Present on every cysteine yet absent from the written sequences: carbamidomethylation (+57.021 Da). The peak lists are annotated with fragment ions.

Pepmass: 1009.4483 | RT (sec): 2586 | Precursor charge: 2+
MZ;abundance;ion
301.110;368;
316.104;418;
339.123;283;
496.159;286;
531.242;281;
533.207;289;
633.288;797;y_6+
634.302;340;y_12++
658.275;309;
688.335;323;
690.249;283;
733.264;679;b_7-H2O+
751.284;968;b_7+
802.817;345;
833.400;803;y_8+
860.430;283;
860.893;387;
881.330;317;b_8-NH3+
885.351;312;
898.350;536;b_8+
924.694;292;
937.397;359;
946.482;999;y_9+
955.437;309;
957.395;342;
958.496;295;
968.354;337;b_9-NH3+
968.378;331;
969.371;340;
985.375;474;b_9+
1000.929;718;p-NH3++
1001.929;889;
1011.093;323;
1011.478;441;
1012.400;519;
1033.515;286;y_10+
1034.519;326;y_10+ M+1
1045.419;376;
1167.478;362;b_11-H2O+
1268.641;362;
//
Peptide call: EANSEGYFSSLSLSQEGGR (probable)
Elemental formula: C84H128N24O34
Bond coverage: 6 of 18
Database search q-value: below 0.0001
Observed mass: 2016.882 Da

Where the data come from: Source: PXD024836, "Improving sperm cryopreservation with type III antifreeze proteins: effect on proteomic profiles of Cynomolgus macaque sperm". The sample: organism: Macaca fascicularis; material: sperm. The proteins underwent trypsin digestion. Spectrometer: timsTOF Pro.